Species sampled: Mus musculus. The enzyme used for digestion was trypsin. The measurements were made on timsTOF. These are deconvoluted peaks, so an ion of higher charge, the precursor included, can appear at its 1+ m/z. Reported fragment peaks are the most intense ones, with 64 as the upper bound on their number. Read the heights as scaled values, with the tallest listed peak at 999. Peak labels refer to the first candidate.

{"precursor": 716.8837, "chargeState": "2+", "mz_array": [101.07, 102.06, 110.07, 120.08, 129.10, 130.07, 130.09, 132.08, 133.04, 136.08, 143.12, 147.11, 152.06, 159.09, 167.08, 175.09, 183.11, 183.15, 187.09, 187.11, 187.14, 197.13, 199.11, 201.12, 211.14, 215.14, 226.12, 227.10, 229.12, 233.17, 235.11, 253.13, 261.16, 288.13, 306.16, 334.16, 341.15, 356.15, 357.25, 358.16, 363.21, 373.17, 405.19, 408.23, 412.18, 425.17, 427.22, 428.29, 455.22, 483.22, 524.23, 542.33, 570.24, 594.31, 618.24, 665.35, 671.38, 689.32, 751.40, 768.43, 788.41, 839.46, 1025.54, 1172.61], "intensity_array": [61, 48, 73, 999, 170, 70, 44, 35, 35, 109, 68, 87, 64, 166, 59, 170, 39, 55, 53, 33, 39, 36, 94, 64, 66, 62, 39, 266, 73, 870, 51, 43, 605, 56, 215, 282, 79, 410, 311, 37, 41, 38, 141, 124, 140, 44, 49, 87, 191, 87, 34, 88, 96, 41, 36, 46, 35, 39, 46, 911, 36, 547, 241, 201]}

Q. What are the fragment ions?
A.
147.11,y1
357.25,y3
428.29,y4
542.33,y5
671.38,y6
768.43,y7
839.46,y8
1025.54,y9
1172.61,y10
261.16,b2
408.23,b3
594.31,b4
665.35,b5
129.10,y1-H2O
130.09,y1-NH3
751.40,y7-NH3
233.17,a2
183.15,int PL-CO
199.11,int PE-CO
211.14,int PL
227.10,int PE
306.16,int FW-CO
334.16,int FW
341.15,int PEN
405.19,int FWA
412.18,int APEN
102.06,E immonium
120.08,F immonium
159.09,W immonium

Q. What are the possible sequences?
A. FIFWAPENAPLK
How sure: 0.99